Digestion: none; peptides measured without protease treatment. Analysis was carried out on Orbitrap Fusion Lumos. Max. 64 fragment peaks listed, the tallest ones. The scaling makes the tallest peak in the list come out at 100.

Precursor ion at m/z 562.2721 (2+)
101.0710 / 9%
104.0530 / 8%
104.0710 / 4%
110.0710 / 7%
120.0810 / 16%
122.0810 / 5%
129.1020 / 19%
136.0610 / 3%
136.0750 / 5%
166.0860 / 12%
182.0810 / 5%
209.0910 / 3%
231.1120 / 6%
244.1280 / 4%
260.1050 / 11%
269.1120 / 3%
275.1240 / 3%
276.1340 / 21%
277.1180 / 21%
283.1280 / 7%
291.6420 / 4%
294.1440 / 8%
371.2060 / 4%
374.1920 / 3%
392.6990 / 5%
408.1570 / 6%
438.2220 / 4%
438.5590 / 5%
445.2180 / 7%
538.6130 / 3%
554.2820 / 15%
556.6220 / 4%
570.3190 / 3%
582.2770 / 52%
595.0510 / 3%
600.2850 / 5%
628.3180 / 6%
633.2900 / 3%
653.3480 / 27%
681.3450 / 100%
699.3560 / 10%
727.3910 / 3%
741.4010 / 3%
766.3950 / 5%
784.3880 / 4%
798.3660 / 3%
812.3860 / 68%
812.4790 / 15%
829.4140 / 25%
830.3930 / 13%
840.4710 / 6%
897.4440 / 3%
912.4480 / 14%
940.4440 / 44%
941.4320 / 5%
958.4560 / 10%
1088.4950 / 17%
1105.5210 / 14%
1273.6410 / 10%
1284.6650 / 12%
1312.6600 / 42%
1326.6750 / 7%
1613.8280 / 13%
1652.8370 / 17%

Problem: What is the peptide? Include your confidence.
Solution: EPVHHVMQF (99%)

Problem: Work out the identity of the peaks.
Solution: {"101.07": "immonium Q", "104.05": "immonium M", "110.07": "immonium H", "120.08": "immonium F", "166.09": "y1", "209.09": "b2-18", "260.11": "int(MQ)", "275.12": "int(HH)", "276.13": "y2-18", "277.12": "y2-17", "291.64": "b5-18^2", "294.14": "y2", "374.19": "int(VHH)", "408.16": "y3-17", "445.22": "b4-18", "582.28": "b5-18", "600.29": "b5", "681.35": "b6-18", "699.36": "b6", "798.37": "y6", "812.39": "b7-18", "830.39": "b7", "897.44": "y7", "940.44": "b8-18", "941.43": "b8-17", "958.46": "b8"}